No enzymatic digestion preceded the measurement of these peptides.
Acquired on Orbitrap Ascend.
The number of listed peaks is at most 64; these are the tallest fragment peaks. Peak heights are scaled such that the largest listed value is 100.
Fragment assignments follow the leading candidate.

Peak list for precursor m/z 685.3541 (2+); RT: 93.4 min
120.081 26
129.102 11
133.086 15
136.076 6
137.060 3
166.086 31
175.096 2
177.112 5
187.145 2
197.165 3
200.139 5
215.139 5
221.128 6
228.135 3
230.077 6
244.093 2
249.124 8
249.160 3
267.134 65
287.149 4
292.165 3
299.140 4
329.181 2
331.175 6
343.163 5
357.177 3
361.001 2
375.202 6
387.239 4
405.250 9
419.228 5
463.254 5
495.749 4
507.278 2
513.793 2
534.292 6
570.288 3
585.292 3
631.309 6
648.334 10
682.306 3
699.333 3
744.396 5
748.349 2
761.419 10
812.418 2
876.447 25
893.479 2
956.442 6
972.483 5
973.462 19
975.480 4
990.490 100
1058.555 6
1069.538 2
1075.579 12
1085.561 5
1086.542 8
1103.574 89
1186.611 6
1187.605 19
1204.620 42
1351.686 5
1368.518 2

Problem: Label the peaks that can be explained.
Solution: 166.086 y1 +F, 267.134 y2 +T, 292.165 b2 +KY, 405.250 b3 +I, 534.292 b4 +E, 648.334 b5 +N, 761.419 b6 +L, 876.447 b7 +D, 990.490 b8 +N, 495.749 b8(2+), 1103.574 b9 +I, 1204.620 b10 +T, 249.124 y2-H2O, 387.239 b3-H2O, 631.309 b5-NH3, 744.396 b6-NH3, 972.483 b8-H2O, 973.462 b8-NH3, 1085.561 b9-H2O, 1086.542 b9-NH3, 1186.611 b10-H2O, 1187.605 b10-NH3, 1075.579 a9, 187.145 int. IT-CO, 200.139 int. NL-CO, 215.139 int. IT, 228.135 int. NL, 230.077 int. DN, 244.093 int. EN, 329.181 int. NIT, 343.163 int. NLD, 357.177 int. IEN, 120.081 F immonium, 136.076 Y immonium

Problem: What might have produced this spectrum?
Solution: KYIENLDNITF
Conf.: near certain
Could also be: nothing close

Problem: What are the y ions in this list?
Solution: y1 and y2.